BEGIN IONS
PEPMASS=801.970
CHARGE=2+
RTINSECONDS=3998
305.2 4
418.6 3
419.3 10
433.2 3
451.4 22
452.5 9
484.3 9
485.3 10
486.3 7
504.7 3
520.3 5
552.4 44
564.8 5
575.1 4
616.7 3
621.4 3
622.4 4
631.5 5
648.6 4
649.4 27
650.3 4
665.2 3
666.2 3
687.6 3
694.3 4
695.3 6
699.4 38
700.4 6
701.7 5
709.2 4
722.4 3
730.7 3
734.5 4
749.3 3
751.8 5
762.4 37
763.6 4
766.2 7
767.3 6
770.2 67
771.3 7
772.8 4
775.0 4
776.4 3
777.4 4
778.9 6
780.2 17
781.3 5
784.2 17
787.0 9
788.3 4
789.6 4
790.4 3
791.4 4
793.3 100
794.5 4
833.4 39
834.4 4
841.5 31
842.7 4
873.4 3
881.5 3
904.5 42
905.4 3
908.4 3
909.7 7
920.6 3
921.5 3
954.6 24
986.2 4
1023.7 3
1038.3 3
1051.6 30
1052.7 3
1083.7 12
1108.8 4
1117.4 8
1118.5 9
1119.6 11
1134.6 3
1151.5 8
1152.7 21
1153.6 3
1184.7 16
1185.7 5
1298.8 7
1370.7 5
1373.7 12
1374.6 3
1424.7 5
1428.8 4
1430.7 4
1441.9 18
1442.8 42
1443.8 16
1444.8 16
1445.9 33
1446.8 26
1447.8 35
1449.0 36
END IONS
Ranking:
1. [TMTpro]-NTELAAFTK[TMTpro] [0.99]
Modified residues: a TMTpro tag on the N-terminus and a TMTpro tag on K9; Chemical formula: C60[13C]14H121N13[15N]4O21; Cleavages seen: 8 of 8; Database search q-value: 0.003; Observed mass: 1601.925 Da; Specificity: one end was not made by the enzyme
Peak assignments:
* 419.3 = b1
* 451.4 = y1
* 452.5 = y1 isotope
* 520.3 = b2
* 552.4 = y2
* 621.4 = a3
* 649.4 = b3
* 650.3 = b3 isotope
* 699.4 = y3
* 700.4 = y3 isotope
* 762.4 = b4
* 763.6 = b4 isotope
* 793.3 = parent-H2O++
* 833.4 = b5
* 834.4 = b5 isotope
* 841.5 = y5
* 842.7 = y5 isotope
* 904.5 = b6
* 905.4 = b6 isotope
* 954.6 = y6
* 1051.6 = b7
* 1052.7 = b7 isotope
* 1083.7 = y7
* 1134.6 = b8-H2O
* 1152.7 = b8
* 1153.6 = b8 isotope
* 1184.7 = y8
* 1185.7 = y8 isotope

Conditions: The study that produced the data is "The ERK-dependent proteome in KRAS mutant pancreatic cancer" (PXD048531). Sample species: Homo sapiens. Urea lysis, reduction/alkylation, LysC/trypsin digestion, TMTpro 16-plex labelling, high-pH RP fractionation (24 proteome fractions; Fe-NTA then TiO2 phosphoenrichment), nanoLC C18 120 min on Orbitrap Fusion Lumos, SPS-MS3 for proteome, HCD MS2 for phosphoproteome. Peptides were produced with trypsin as the protease. How were the spectra acquired? On Orbitrap Fusion Lumos, using CID. Low-resolution MS/MS; allow 0.5 m/z on fragment masses.